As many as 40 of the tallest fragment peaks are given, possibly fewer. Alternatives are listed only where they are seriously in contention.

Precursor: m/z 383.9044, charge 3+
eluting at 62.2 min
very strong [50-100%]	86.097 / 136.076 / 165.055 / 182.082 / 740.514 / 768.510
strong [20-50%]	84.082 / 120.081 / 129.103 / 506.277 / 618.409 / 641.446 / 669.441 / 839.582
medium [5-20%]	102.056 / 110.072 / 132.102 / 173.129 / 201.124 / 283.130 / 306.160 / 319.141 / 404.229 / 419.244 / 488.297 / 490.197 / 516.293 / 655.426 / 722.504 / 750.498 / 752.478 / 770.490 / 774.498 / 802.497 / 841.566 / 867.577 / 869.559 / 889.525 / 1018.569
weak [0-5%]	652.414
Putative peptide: KRLGTLVVTY
Posterior probability: 90%
Mods: none | Elemental formula: C53H92N14O14 | Precursor error: -0.3 ppm | Protein: Guanylate-binding protein 4 (GBP4, Q96PP9) | Protein positions: 305-314 | Precursor neutral mass: 1148.691 Da | Residues whose order the peaks leave open: K1-L6
Fragment matches: 182.08 = y1+, 283.13 = y2+, 669.44 = b6+, 768.51 = b7+, 867.58 = b8+, 652.41 = b6-NH3+, 750.50 = b7-H2O+, 641.45 = a6+, 740.51 = a7+, 839.58 = a8+, 173.13 = internal VT-CO, 201.12 = internal VT, 84.08 = immonium K-NH3, 86.10 = immonium L/I, 136.08 = immonium Y

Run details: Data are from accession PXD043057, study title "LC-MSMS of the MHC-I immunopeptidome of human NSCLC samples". The sample comes from Homo sapiens. Protease digestion: not performed. The peptides were measured on orbitrap.